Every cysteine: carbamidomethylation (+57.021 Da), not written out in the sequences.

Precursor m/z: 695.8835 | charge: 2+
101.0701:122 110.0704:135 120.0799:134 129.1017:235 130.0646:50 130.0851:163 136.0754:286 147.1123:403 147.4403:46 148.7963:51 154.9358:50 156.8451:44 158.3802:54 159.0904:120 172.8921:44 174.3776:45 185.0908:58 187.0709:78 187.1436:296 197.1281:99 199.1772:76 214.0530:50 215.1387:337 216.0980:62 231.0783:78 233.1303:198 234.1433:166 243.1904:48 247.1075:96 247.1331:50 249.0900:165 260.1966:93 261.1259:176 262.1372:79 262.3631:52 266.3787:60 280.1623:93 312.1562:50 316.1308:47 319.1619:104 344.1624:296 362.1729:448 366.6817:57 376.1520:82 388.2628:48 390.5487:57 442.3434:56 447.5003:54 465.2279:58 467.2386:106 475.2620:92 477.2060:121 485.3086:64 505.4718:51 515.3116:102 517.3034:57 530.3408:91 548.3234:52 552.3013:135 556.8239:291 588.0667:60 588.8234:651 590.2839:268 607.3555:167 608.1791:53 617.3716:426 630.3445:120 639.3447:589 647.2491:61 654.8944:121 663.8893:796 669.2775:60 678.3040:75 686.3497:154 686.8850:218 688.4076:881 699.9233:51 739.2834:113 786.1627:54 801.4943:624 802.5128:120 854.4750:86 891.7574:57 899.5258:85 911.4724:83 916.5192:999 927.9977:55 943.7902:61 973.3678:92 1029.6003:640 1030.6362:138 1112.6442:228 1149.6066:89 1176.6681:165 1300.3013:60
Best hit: LTM[Oxidation]LDIASNRIK, probability 99%
Modifications: oxidation on M3 | Error: -9.0 ppm | Intensity explained: 65% | Bond coverage: 10 of 11 | Protein match: Protein phosphatase 1 regulatory subunit 7 (PPP1R7, Q15435) | Position in protein: 276-287 | Organism: Homo sapiens
What each peak is:
y1: 147.1123
y2: 260.1966
y4: 530.3408
y5: 617.3716
y6: 688.4076
y7: 801.4943
y8: 916.5192
y9: 1029.6003
y10^2: 588.8234
y11^2: 639.3447
b2: 215.1387
b3: 362.1729
b4: 475.2620
b5: 590.2839
y1-H2O: 129.1017
y1-NH3: 130.0851
y10-CH4SO: 1112.6442
y10-CH4SO^2: 556.8239
y11-H2O^2: 630.3445
b2-H2O: 197.1281
b3-H2O: 344.1624
a2: 187.1436
precursor-CH4SO^2: 663.8893
precursor-H2O^2: 686.8850
internal TM[Oxidation]-H2O: 231.0783
internal M[Oxidation]L-CO: 233.1303
internal TM[Oxidation]: 249.0900
internal M[Oxidation]L: 261.1259
internal M[Oxidation]LD: 376.1520

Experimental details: The sample was prepared from Homo sapiens. Protease for the digest: trypsin. Tandem mass spectra were obtained by HCD.